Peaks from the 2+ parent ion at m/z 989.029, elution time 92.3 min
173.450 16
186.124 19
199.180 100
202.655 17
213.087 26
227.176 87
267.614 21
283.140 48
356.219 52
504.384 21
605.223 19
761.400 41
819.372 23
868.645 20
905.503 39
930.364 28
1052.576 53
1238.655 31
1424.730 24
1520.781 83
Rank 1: IIETPGQWFLQQFLEK
Est. probability: 90%
Could also be: none
PTMs: none; Chemical formula: C95H141N21O25; Calculated monoisotopic mass: 1976.0407 Da; Intensity explained: 67%; Bonds covered: 6 of 15; Source protein: Rap-GAP domain-containing protein (EHI_138990, B1N3Q0); Species: Entamoeba histolytica; Precursor neutral mass: 1976.043 Da
Annotated peaks: {"a2": 199.180, "b2": 227.176, "y12": 1520.781, "y8": 1052.576, "b3": 356.219, "internal PGQ": 283.140, "y7": 905.503, "y9": 1238.655, "b12-NH3": 1424.730}

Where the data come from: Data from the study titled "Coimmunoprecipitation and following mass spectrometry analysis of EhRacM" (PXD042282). The biological material was derived from Entamoeba histolytica HM-1:IMSS. The digestion used trypsin. The spectra were recorded on Orbitrap Fusion Lumos.